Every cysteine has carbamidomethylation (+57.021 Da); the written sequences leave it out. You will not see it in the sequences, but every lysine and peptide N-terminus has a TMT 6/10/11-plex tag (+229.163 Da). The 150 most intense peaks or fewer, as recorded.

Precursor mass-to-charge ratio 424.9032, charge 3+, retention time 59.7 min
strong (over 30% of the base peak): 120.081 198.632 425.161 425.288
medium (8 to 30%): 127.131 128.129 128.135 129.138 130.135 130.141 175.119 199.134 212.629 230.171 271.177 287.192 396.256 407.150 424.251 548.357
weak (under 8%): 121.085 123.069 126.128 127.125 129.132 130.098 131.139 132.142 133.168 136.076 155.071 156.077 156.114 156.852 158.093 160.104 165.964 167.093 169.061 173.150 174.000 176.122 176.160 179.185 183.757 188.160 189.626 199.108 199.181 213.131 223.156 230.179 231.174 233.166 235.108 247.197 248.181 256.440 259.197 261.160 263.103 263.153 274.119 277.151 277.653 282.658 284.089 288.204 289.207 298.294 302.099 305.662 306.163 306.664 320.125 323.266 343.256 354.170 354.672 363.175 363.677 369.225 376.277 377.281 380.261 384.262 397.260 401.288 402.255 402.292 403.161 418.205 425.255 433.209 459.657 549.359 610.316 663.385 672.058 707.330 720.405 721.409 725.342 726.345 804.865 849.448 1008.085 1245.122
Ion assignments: {"175.119": "y(1)", "288.204": "y(2)", "401.288": "y(3)", "548.357": "y(4)", "663.385": "y(5)", "720.405": "y(6)", "849.448": "y(7)", "287.192": "b(1)", "212.629": "b(2)^2", "277.151": "b(3)^2", "610.316": "b(4)", "305.662": "b(4)^2", "725.342": "b(5)", "363.175": "b(5)^2", "158.093": "y(1)-NH3", "271.177": "y(2)-NH3", "384.262": "y(3)-NH3", "707.330": "b(5)-H2O", "354.170": "b(5)-H2O^2", "259.197": "a(1)", "396.256": "a(2)", "233.166": "int(FL-CO)", "235.108": "int(DF-CO)", "261.160": "int(FL)", "263.103": "int(DF)", "284.089": "int(EGD-H2O)", "302.099": "int(EGD)", "320.125": "int(GDF)", "433.209": "int(GDFL)", "120.081": "immonium F", "230.171": "whole tag", "126.128": "reporter ion", "127.125": "reporter ion", "127.131": "reporter ion", "128.129": "reporter ion", "128.135": "reporter ion", "129.132": "reporter ion", "129.138": "reporter ion", "130.135": "reporter ion", "130.141": "reporter ion", "131.139": "reporter ion", "121.085": "immonium F iso1", "132.142": "reporter ion iso1", "176.122": "y(1) iso1", "213.131": "b(2)^2 iso1", "231.174": "whole tag iso1", "277.653": "b(3)^2 iso1", "289.207": "y(2) iso1", "306.163": "b(4)^2 iso1", "306.664": "b(4)^2 iso2", "354.672": "b(5)-H2O^2 iso1", "363.677": "b(5)^2 iso1", "397.260": "a(2) iso1", "402.292": "y(3) iso1", "549.359": "y(4) iso1", "721.409": "y(6) iso1", "726.345": "b(5) iso1"}
Ranking:
1. GHEGDFLIR | very high
Chemical formula: C54[13C]4H90N15[15N]O16
Monoisotopic mass: 1271.6825 Da
Precursor mass error: +4.1 ppm
Bonds covered: 8 of 8
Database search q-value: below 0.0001
Order not shown by the fragments: none

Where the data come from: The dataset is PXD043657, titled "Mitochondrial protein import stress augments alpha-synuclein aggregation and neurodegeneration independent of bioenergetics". The sample originates from Mus musculus. Experimental condition: material: spinal cord, Triton X-100 insoluble fraction; extract: 0.5% Triton X-100 insoluble fraction. The proteins were cleaved with trypsin. Source instrument: Orbitrap Fusion Lumos.